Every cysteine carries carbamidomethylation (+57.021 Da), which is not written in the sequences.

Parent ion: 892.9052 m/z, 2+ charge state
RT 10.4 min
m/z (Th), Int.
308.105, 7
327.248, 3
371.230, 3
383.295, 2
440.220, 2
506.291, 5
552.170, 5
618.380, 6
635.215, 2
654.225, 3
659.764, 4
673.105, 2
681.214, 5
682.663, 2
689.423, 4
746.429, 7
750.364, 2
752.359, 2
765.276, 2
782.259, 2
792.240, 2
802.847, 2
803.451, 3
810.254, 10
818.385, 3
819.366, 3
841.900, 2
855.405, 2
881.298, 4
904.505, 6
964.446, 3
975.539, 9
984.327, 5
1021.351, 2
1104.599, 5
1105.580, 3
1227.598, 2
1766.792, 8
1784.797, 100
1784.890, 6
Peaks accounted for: 618.380 = y6, 689.423 = y7 +A, 746.429 = y8 +G, 803.451 = y9 +G, 904.505 = y10 +T, 975.539 = y11 +A, 1104.599 = y12 +E, 819.366 = y16++, 308.105 = b2 +FC, 552.170 = b4 +ED, 681.214 = b5 +E, 810.254 = b6 +E, 881.298 = b7 +A, 792.240 = b6-H2O, 1021.351 = b9-H2O, 782.259 = a6, 1784.797 = precursor, 371.230 = int(LSGL)
Assignment: FCEDEEATGGALSGLTK (almost certain, 99%)
Mods: only the fixed ones; Calculated mass: 1783.7934 Da; Error: +1.3 ppm; Backbone bonds with an ion: 10 of 16; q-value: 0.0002; From protein: A-kinase anchor protein 3 (Akap3, O88987); Order taken from the database: E3-D4, L12-K17

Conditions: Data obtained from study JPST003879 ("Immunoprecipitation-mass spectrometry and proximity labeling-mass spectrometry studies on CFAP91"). The sample was obtained from Mus musculus. The study asks which proteins interact with or lie close to the radial spoke 3 protein CFAP91 in mouse testis and sperm. Testis lysates from wild-type mice and from Cfap91 knockout mice rescued with a CFAP91-BioID2-3xFLAG transgene were immunoprecipitated with anti-FLAG. Sperm from the same genotypes were biotin-labelled and streptavidin pull-downs were analysed by LC-MS/MS. The sample: method: nanoLC-MS/MS, timsTOF Pro. Digestion protease: trypsin.